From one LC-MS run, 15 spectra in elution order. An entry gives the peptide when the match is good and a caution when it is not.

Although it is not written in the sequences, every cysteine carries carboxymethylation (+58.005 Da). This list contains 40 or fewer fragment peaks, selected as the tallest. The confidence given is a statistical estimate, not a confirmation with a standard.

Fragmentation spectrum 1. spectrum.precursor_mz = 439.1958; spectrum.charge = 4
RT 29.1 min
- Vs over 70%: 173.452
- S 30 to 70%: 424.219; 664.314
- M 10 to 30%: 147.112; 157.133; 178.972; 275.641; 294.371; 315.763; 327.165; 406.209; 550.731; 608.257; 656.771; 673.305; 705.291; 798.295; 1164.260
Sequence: ESKPPDSSKDECM(+15.99)VK
Confidence in the match: very likely, 90%
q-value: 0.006; Order not shown by the fragments: E1-K3, P5-D6, S7-K9, D10-V14
Peak annotations:
m/z 147.11: y1
m/z 327.17: b3-H2O
m/z 424.22: b4-H2O
m/z 550.73: y9²⁺
m/z 656.77: y11²⁺
m/z 705.29: y12²⁺
m/z 798.30: y6

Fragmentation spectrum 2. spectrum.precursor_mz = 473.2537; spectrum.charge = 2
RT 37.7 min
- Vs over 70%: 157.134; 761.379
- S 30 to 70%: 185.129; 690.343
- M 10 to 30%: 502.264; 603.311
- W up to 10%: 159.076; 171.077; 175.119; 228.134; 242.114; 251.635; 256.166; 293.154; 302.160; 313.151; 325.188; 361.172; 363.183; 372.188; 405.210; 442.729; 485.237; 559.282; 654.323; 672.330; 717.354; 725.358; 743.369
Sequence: AIASTPTER
Confidence in the match: near certain, 99%
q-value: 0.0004; Order not shown by the fragments: A1-I2, T7-E8
Peak annotations:
m/z 157.13: a2
m/z 159.08: internal-AS
m/z 175.12: y1
m/z 185.13: b2
m/z 251.64: y4²⁺
m/z 256.17: b3
m/z 293.15: y5-H2O²⁺
m/z 302.16: y5²⁺
m/z 325.19: b4-H2O
m/z 372.19: y7-H2O²⁺
m/z 405.21: y3
m/z 485.24: y4-NH3
m/z 502.26: y4
m/z 603.31: y5
m/z 672.33: y6-H2O
m/z 690.34: y6
m/z 743.37: y7-H2O
m/z 761.38: y7

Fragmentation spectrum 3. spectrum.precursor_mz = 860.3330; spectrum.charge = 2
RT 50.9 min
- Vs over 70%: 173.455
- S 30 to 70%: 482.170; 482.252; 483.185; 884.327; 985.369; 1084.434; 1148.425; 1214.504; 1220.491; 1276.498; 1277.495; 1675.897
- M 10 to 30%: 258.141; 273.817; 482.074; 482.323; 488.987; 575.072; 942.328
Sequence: EADQGAYTCEAM(+15.99)NSR
Confidence in the match: very likely, 90%
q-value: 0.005; Order not shown by the fragments: E1-Q4, G5-A6, C9-R15
Peak annotations:
m/z 483.19: b5-H2O
m/z 884.33: y7
m/z 985.37: y8
m/z 1084.43: y9-CH4SO
m/z 1148.43: y9
m/z 1276.50: y11
m/z 1277.50: y11 13C

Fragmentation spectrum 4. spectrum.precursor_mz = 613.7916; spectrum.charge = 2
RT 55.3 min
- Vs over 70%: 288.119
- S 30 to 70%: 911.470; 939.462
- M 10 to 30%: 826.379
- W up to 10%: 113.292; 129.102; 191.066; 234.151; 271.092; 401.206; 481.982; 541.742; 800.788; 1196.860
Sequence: SEAMKEM(+15.99)EKK
Confidence in the match: toss-up, 40%
Close rivals: none of these - toss-up, 60%
Peak annotations:
m/z 129.10: y1-H2O
m/z 288.12: b3
m/z 939.46: y7

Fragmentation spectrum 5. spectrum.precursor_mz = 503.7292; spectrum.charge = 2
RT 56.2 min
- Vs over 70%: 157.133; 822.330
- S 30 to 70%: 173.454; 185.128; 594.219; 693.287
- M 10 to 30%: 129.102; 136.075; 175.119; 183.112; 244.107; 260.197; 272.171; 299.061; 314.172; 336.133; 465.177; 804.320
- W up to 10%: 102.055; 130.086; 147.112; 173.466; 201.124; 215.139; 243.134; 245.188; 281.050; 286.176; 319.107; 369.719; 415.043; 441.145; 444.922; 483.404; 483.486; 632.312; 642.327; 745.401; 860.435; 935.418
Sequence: ALEVEECR
Confidence in the match: near certain, 99%
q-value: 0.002; Order not shown by the fragments: none
Peak annotations:
m/z 102.06: imm E
m/z 157.13: a2
m/z 175.12: y1
m/z 185.13: b2
m/z 215.14: internal-LE-CO
m/z 243.13: internal-LE
m/z 286.18: a3
m/z 314.17: b3
m/z 319.11: y2-NH3
m/z 336.13: y2
m/z 465.18: y3
m/z 594.22: y4
m/z 693.29: y5
m/z 804.32: y6-H2O
m/z 822.33: y6
m/z 935.42: y7

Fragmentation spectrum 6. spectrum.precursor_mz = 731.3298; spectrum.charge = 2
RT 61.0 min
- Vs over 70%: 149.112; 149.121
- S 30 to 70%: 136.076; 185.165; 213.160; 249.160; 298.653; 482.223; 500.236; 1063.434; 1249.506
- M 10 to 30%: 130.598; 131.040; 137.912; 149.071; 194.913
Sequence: VLDANDNSPVCEK
Confidence in the match: toss-up, 60%
Close rivals: none of these - toss-up, 40%
Peak annotations:
m/z 185.17: a2
m/z 213.16: b2
m/z 1063.43: y9
m/z 1249.51: y11

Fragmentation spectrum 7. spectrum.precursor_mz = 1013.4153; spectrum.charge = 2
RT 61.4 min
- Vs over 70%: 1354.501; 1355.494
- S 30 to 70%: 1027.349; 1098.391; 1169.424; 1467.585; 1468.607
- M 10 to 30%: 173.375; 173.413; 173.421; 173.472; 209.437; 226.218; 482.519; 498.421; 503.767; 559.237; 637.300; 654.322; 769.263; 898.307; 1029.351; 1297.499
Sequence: SGTGQQLGQAAEESNCCAR
Confidence in the match: very likely, 90%
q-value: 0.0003; Order not shown by the fragments: S1-Q6, S14-R19
Peak annotations:
m/z 654.32: b7-H2O
m/z 769.26: y6
m/z 898.31: y7
m/z 1027.35: y8
m/z 1098.39: y9
m/z 1169.42: y10
m/z 1297.50: y11
m/z 1354.50: y12
m/z 1355.49: y12 13C
m/z 1467.59: y13

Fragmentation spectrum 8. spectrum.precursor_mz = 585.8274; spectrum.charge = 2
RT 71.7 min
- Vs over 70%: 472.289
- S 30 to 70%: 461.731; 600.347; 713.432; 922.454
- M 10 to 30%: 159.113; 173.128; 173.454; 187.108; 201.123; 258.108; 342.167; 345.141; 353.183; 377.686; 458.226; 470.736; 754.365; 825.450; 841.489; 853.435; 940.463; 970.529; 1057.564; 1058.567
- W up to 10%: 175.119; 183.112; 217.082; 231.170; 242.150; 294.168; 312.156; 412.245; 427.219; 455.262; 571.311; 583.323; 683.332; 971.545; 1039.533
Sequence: SSVSPIQIPSR
Confidence in the match: very likely, 90%
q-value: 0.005; Order not shown by the fragments: S1-P5, I8-S10
Peak annotations:
m/z 175.12: y1
m/z 455.26: y4-NH3
m/z 458.23: b5
m/z 472.29: y4
m/z 571.31: b6
m/z 583.32: y5-NH3
m/z 600.35: y5
m/z 713.43: y6

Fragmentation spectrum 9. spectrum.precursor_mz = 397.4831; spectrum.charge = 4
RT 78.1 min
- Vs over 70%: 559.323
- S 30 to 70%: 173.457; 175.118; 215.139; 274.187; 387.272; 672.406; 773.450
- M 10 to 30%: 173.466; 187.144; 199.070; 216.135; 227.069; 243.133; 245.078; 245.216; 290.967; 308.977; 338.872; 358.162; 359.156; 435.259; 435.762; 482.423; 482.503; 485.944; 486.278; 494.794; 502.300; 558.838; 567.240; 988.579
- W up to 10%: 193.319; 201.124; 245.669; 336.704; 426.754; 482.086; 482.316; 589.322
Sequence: LEDLKSKTLGDLVR
Confidence in the match: near certain, 99%
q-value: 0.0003; Order not shown by the fragments: L1-E2, S6-K7
Peak annotations:
m/z 175.12: y1
m/z 215.14: a2
m/z 216.14: internal-KS
m/z 243.13: b2
m/z 245.08: internal-ED
m/z 274.19: y2
m/z 336.70: y6²⁺
m/z 358.16: b3
m/z 387.27: y3
m/z 486.28: y9-NH3²⁺
m/z 494.79: y9²⁺
m/z 502.30: y4
m/z 558.84: y10²⁺
m/z 559.32: y5
m/z 672.41: y6
m/z 773.45: y7
m/z 988.58: y9

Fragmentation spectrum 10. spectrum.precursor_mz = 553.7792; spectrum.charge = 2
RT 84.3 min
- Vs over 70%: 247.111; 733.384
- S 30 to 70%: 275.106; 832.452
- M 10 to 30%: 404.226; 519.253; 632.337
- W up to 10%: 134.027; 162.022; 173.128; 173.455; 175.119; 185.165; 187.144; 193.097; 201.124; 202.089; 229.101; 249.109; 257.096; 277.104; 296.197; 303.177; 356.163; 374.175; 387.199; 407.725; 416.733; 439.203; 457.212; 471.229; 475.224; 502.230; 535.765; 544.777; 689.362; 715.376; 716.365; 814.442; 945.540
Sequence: CLVTLDTQR
Confidence in the match: near certain, 99%
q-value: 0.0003; Order not shown by the fragments: none
Peak annotations:
m/z 134.03: a1
m/z 173.13: internal-VT-CO
m/z 175.12: y1
m/z 201.12: internal-VT
m/z 247.11: a2
m/z 257.10: b2-H2O
m/z 275.11: b2
m/z 303.18: y2
m/z 356.16: b3-H2O
m/z 374.18: b3
m/z 387.20: y3-NH3
m/z 404.23: y3
m/z 407.73: y7-H2O²⁺
m/z 416.73: y7²⁺
m/z 457.21: b4-H2O
m/z 475.22: b4
m/z 502.23: y4-NH3
m/z 519.25: y4
m/z 544.78: precursor-H2O²⁺
m/z 632.34: y5
m/z 715.38: y6-H2O
m/z 716.37: y6-NH3
m/z 733.38: y6
m/z 814.44: y7-H2O
m/z 832.45: y7
m/z 945.54: y8

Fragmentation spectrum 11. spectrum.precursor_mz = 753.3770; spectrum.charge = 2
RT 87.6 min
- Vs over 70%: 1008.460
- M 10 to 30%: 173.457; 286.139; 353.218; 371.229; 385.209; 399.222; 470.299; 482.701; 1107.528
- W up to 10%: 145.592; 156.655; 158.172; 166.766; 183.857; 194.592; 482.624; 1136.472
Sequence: LDGLVPSYAENEAK
Confidence in the match: toss-up, 60%
Close rivals: none of these - toss-up, 40%
Peak annotations:
m/z 286.14: b3
m/z 371.23: a4
m/z 385.21: internal-DGLV
m/z 399.22: b4
m/z 1008.46: y9
m/z 1107.53: y10

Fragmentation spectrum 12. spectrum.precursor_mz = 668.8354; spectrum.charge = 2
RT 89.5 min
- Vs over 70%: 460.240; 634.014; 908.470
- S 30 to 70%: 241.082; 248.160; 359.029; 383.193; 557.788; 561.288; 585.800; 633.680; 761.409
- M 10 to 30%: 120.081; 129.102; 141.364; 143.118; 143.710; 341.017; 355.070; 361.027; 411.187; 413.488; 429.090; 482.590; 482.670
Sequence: EEGIFTVTPDTK
Confidence in the match: very likely, 90%
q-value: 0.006; Order not shown by the fragments: E1-I4, T6-V7, P9-D10, T11-K12
Peak annotations:
m/z 120.08: imm F
m/z 129.10: y1-H2O
m/z 241.08: b2-H2O
m/z 248.16: y2
m/z 411.19: b4-H2O
m/z 460.24: y4
m/z 561.29: y5
m/z 761.41: y7
m/z 908.47: y8

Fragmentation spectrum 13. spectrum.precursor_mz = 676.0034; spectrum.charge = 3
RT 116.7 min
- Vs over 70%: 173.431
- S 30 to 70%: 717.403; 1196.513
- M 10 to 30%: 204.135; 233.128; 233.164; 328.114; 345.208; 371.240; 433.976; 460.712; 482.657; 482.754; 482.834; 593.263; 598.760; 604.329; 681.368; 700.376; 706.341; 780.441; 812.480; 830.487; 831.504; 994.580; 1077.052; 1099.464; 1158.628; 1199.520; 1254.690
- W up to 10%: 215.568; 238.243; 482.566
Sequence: QLHPQLLPDDYLDCLGK
Confidence in the match: very likely, 90%
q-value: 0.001; Order not shown by the fragments: Q1-Q5, D9-Y11, D13-L15, G16-K17
Peak annotations:
m/z 204.14: y2
m/z 328.11: internal-PDD
m/z 593.26: y5
m/z 598.76: y10²⁺
m/z 604.33: b5
m/z 700.38: b6-NH3
m/z 706.34: y6
m/z 717.40: b6
m/z 812.48: b7-H2O
m/z 830.49: b7
m/z 1099.46: y9
m/z 1196.51: y10
Further peaks fit a co-eluting peptide: PPYTIVYFPVR [z=2] - y3 371.24, y5 681.37, y6 780.44, y10 1254.69

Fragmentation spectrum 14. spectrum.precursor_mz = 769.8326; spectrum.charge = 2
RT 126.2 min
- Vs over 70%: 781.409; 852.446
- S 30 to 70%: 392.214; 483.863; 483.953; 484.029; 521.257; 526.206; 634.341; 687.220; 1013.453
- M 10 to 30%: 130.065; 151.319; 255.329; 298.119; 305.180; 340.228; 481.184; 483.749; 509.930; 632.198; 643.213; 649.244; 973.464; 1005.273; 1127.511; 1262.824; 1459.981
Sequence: (-17.03)-QWNNCAFLESSAK
Confidence in the match: near certain, 99%
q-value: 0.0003; Order not shown by the fragments: Q1-W2, S11-K13
Peak annotations:
m/z 298.12: b2
m/z 305.18: y3
m/z 392.21: y4
m/z 521.26: y5
m/z 526.21: b4
m/z 634.34: y6
m/z 687.22: b5
m/z 781.41: y7
m/z 852.45: y8
m/z 1013.45: y9
m/z 1127.51: y10

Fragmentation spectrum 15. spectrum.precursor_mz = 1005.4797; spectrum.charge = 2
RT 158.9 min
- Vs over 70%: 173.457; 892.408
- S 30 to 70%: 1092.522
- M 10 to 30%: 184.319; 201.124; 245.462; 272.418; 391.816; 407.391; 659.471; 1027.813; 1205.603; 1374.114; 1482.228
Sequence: DIQDFWISLPGTLCSEK
Confidence in the match: toss-up, 60%
Close rivals: none of these - toss-up, 40%
Peak annotations:
m/z 201.12: a2
m/z 892.41: y8
m/z 1092.52: y10
m/z 1205.60: y11

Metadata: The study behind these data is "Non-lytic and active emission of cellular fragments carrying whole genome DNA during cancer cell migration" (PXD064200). The material is from Mus musculus. The study characterises large non-lytic cellular fragments, termed motile vesicles (MoVes), released by migrating cancer cells, and asks whether they carry genomic DNA and distinct proteins. Vesicle proteins isolated from the conditioned medium of mouse 4T1 breast cancer cells were profiled by LC-MS/MS. Only one run is deposited here, so no comparisons are supported. Digestion: trypsin. The measurements were made on Orbitrap Fusion.